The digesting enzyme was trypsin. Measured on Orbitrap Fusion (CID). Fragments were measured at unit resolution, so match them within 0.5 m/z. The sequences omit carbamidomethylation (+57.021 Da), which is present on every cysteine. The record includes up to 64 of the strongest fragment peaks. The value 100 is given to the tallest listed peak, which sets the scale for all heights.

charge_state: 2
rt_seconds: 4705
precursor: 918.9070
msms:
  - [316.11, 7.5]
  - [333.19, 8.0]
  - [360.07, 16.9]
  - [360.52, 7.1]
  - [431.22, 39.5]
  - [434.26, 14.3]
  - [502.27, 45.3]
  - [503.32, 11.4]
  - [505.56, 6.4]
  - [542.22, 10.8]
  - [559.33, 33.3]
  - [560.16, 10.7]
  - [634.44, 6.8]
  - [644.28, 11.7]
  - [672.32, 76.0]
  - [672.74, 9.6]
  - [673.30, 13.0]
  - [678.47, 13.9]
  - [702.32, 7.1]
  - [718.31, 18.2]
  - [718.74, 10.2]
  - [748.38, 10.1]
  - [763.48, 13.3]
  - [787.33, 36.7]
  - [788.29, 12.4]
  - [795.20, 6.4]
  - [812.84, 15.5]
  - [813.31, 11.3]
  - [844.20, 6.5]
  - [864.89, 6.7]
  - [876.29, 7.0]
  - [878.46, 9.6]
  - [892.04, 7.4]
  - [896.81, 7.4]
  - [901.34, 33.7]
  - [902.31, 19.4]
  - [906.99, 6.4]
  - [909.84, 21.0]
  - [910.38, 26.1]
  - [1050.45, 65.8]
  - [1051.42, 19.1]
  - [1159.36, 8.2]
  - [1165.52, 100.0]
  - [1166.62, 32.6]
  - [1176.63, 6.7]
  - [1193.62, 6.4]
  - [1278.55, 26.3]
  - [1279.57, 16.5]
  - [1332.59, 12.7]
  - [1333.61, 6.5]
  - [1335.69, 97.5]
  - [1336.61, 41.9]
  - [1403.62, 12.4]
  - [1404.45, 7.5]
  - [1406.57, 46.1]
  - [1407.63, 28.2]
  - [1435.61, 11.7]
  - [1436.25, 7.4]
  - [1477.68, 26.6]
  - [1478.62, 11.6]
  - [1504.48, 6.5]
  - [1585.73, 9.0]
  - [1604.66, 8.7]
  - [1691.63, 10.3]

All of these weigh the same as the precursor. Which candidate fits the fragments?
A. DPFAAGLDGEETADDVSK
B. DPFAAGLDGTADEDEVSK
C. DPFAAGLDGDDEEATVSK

It is C, DPFAAGLDGDDEEATVSK.

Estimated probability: 0.99
Peak assignments: 316.11 is y3-NH3; 333.19 is y3; 360.07 is b3; 431.22 is b4; 434.26 is y4; 502.27 is b5; 503.32 is b5 13C; 542.22 is b6-NH3; 559.33 is b6; 560.16 is b6 13C; 634.44 is y6; 644.28 is a7; 672.32 is b7; 763.48 is y7; 787.33 is b8; 788.29 is b8 13C; 812.84 is y16++; 878.46 is y8; 909.84 is precursor-H2O++; 1050.45 is y10; 1051.42 is y10 13C; 1165.52 is y11; 1166.62 is y11 13C; 1278.55 is y12; 1279.57 is y12 13C; 1332.59 is b13; 1333.61 is b13 13C; 1335.69 is y13; 1336.61 is y13 13C; 1403.62 is b14; 1404.45 is b14 13C; 1406.57 is y14; 1407.63 is y14 13C; 1477.68 is y15; 1478.62 is y15 13C; 1504.48 is b15; 1585.73 is b16-H2O